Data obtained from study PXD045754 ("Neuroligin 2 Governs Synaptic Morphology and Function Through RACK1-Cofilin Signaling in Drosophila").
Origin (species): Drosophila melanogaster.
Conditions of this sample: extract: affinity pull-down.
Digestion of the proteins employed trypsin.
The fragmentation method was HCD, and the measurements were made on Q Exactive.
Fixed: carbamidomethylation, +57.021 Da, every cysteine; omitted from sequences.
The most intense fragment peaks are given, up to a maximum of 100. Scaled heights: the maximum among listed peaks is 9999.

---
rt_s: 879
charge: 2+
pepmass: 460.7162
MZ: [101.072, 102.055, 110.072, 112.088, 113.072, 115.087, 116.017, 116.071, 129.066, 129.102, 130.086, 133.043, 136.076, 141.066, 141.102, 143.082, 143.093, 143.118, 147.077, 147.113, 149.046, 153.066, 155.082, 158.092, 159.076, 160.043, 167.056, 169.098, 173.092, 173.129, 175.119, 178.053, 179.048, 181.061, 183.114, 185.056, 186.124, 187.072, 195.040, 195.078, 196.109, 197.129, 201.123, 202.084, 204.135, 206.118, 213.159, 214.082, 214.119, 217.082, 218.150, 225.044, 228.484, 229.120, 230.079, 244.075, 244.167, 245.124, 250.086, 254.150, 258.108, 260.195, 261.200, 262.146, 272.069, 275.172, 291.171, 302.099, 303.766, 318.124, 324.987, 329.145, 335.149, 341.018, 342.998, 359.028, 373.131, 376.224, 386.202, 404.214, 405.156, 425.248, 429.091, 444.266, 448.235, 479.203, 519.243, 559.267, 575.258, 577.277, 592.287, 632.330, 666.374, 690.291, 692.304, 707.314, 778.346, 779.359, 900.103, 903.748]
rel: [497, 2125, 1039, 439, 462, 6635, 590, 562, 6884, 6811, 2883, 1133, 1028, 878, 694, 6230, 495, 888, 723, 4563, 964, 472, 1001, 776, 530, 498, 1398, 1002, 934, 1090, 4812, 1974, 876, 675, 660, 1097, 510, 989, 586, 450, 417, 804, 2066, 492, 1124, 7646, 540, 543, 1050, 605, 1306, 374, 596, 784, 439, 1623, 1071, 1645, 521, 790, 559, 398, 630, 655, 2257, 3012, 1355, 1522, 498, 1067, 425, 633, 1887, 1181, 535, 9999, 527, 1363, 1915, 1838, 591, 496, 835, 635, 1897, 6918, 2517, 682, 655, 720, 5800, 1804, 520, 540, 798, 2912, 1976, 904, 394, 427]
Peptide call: AAADIGCSR
Posterior probability: 99%
Modified residues: only the fixed ones
Elemental formula: C35H61N13O14S
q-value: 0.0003
Source protein: Arginine-hydroxylase NDUFAF5, mitochondrial (Dmel\CG8067, Q7K1S1)
Fragment annotation: y1 at 175.119; y4 at 479.203; y5 at 592.287; y6 at 707.314; y7 at 778.346; b2 at 143.082; b3 at 214.119; b4 at 329.145; y1-NH3 at 158.092; y2-NH3 at 245.124; y3-NH3 at 405.156; y5-NH3 at 575.258; y6-NH3 at 690.291; b3-H2O at 196.109; a2 at 115.087; a3 at 186.124; internal-AAD at 258.108; imm(R-NH3) at 112.088; imm(C(cam)) at 133.043